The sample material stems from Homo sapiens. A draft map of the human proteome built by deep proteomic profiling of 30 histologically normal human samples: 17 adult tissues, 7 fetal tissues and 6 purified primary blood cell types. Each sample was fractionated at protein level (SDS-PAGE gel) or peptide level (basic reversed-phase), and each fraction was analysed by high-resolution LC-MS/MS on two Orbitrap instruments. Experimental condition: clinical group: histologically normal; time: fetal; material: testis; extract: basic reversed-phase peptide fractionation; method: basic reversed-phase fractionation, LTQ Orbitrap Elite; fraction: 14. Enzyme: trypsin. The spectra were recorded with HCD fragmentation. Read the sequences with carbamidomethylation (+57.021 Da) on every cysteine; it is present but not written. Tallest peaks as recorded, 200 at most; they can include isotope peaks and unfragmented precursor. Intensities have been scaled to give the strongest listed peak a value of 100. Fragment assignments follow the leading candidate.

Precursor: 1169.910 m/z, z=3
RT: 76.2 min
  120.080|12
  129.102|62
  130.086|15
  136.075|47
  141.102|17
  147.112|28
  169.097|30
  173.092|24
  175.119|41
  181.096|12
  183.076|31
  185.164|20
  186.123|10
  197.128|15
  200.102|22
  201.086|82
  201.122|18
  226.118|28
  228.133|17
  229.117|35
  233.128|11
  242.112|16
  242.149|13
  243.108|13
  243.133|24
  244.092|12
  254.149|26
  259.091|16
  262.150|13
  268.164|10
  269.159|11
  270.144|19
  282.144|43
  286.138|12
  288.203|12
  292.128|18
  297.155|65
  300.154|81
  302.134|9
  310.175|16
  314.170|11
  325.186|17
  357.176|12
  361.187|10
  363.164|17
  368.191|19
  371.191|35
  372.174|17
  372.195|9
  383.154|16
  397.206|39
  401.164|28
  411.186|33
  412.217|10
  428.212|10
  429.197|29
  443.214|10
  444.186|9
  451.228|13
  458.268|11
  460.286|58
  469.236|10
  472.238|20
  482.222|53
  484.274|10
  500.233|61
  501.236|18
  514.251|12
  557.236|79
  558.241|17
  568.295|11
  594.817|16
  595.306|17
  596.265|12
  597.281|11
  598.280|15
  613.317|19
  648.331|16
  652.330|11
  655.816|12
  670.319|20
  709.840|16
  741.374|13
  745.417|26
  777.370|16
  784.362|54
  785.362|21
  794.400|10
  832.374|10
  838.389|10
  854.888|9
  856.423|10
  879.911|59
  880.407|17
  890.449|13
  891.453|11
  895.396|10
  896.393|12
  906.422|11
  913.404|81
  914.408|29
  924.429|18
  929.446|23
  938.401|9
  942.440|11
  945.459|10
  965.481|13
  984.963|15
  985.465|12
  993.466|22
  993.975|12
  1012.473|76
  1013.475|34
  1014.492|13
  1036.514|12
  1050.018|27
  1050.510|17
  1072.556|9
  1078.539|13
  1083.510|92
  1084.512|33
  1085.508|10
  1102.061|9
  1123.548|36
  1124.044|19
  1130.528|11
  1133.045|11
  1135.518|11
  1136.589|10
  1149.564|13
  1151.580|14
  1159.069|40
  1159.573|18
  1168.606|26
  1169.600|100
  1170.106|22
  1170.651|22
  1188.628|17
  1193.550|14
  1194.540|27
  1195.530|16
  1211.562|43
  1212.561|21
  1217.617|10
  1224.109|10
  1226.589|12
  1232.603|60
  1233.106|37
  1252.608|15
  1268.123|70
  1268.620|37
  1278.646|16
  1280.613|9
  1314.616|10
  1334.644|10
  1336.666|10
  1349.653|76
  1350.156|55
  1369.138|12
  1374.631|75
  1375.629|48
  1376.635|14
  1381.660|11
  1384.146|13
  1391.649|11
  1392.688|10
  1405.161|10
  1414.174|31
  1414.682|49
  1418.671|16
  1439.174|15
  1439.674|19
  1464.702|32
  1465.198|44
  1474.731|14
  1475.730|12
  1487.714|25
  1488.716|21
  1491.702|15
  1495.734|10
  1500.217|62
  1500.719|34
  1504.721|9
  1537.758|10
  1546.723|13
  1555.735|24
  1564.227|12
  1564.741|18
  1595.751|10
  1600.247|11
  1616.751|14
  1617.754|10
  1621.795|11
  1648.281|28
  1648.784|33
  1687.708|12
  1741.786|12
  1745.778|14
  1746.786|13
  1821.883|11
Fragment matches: 147.112 is y1 +K, 310.175 is y2 +Y, 397.206 is y3 +S, 557.236 is y4 +C, 670.319 is y5 +L, 784.362 is y6 +N, 913.404 is y7 +E, 1012.473 is y8 +V, 1083.510 is y9 +A, 1211.562 is y10 +Q, 1374.631 is y11 +Y, 1487.714 is y12 +L, 1616.751 is y13 +E, 1232.603 is y20++, 201.086 is b2 +EA, 300.154 is b3 +V, 429.197 is b4 +E, 500.233 is b5 +A, 613.317 is b6 +I, 741.374 is b7 +Q, 942.440 is b9 +NS, 1130.528 is b11 +TS, 1555.735 is b27++, 129.102 is y1-H2O, 130.086 is y1-NH3, 895.396 is y7-H2O, 1193.550 is y10-H2O, 1194.540 is y10-NH3, 597.281 is y10-H2O++, 1123.548 is y18-H2O++, 1439.174 is y24-NH3++, 1595.751 is y27-NH3++, 183.076 is b2-H2O, 282.144 is b3-H2O, 411.186 is b4-H2O, 482.222 is b5-H2O, 595.306 is b6-H2O, 838.389 is b8-NH3, 1226.589 is b12-NH3, 173.092 is a2, 472.238 is a5, 200.102 is internal QA, 201.122 is internal SI, 228.133 is internal NL, 229.117 is internal VE, 242.149 is internal IQ, 243.108 is internal QN, 243.133 is internal LE, 244.092 is internal EN, 259.091 is internal EE, 292.128 is internal YQ, 314.170 is internal EAI, 357.176 is internal NLE, 363.164 is internal YQA, 371.191 is internal AVEA, 372.174 is internal LEE, 428.212 is internal QAVE, 136.075 is Y immonium, 372.195 is internal AVEA M+1, 501.236 is b5 M+1, 558.241 is y4 M+1, 785.362 is y6 M+1, 896.393 is y7-H2O M+1, 914.408 is y7 M+1, 1013.475 is y8 M+1, 1084.512 is y9 M+1, 1085.508 is y9 M+2, 1124.044 is y18-H2O++ M+1, 1212.561 is y10 M+1, 1233.106 is y20++ M+1, 1375.629 is y11 M+1, 1376.635 is y11 M+2, 1439.674 is y24-NH3++ M+1, 1488.716 is y12 M+1, 1617.754 is y13 M+1
Suggested sequence: EAVEAIQNSTSIKYNLEELYQAVENLCSYK with an M+1 precursor
Estimated confidence: fair
Competing matches: EAVEAIQN[Deamidated]STSIKYNLEELYQAVENLCSYK - speculative
Deamidation and a 13C precursor both add about 1 Da.
Source protein: Cullin-4B (CUL4B, Q13620)
Precursor neutral mass: 3506.708 Da (M+1 peak)